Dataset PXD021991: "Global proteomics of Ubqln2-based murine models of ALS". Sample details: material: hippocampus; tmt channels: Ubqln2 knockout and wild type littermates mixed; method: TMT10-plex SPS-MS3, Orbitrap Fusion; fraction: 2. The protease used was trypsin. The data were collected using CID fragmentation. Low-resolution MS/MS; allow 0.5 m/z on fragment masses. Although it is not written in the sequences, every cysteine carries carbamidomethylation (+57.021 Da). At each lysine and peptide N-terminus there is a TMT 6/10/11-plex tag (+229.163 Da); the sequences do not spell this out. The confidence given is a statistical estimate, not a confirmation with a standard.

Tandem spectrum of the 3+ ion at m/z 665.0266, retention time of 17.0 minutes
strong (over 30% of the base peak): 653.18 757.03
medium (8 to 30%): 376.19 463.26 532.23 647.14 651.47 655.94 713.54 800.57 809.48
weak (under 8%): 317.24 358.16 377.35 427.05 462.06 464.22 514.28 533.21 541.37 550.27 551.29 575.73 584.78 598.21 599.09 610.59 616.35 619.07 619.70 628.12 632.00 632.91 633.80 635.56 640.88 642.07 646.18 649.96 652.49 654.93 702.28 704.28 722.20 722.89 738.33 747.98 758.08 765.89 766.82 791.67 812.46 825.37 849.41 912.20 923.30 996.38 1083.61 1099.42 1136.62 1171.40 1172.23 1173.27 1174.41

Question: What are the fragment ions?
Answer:
- y1 +K, 376.19
- y2 +S, 463.26
- y3 +S, 550.27
- y4 +T, 651.47
- y5 +S, 738.33
- y6 +S, 825.37
- b10(2+), 541.37
- b11(2+) +S, 584.78
- b15(2+), 765.89
- b11-H2O(2+), 575.73
- b14-H2O(2+), 713.54
- b15-H2O(2+), 757.03
- b16-H2O(2+), 800.57
- a3, 514.28
- y3-H2O or b10-H2O(2+), 532.23
- b16(2+) or y16-H2O(2+), 809.48
- y1 iso1, 377.35
- y2 iso1, 464.22
- y3 iso1, 551.29
- y4 iso1, 652.49

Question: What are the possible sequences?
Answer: QPSAPAAASASSSTSSK (confident)

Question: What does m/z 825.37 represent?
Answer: m/z 825.37 is labelled y6, which refers to the last 6 residues (SSTSSK), charge 1+.

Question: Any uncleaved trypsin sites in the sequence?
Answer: Missed sites: 0.

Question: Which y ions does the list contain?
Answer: y1, y2, y3, y4, y5 and y6.

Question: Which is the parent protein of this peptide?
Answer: Leucine-rich repeat-containing protein 41 (Lrrc41, Q8K1C9, Mus musculus), residues 354 to 370.